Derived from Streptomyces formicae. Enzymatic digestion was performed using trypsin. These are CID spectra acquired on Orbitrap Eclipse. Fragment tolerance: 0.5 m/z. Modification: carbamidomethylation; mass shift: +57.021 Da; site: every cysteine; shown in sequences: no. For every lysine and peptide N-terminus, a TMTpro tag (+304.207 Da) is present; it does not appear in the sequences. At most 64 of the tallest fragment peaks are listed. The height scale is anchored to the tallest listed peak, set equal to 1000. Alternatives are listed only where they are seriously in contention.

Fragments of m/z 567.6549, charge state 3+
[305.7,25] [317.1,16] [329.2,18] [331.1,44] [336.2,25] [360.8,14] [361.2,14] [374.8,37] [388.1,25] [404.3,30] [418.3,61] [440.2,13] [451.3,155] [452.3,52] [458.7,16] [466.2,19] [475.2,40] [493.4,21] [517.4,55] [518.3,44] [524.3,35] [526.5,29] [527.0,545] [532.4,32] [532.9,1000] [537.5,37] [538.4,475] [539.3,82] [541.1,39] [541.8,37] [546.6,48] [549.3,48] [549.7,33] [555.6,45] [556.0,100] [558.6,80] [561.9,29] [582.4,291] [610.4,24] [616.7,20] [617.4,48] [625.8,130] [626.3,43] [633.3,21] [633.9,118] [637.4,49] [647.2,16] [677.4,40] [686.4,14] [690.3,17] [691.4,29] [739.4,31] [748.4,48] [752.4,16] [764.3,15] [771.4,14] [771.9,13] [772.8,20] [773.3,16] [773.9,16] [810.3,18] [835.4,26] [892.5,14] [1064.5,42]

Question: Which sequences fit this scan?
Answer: LVCASNDVSK
Est. probability: 0.99

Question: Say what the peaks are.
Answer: 418.3 = b1, 451.3 = y1, 452.3 = y1 isotope, 517.4 = b2, 532.9 = b7++, 538.4 = y2, 539.3 = y2 isotope, 582.4 = b8++, 625.8 = b9++, 637.4 = y3, 677.4 = b3, 748.4 = b4, 835.4 = b5, 1064.5 = b7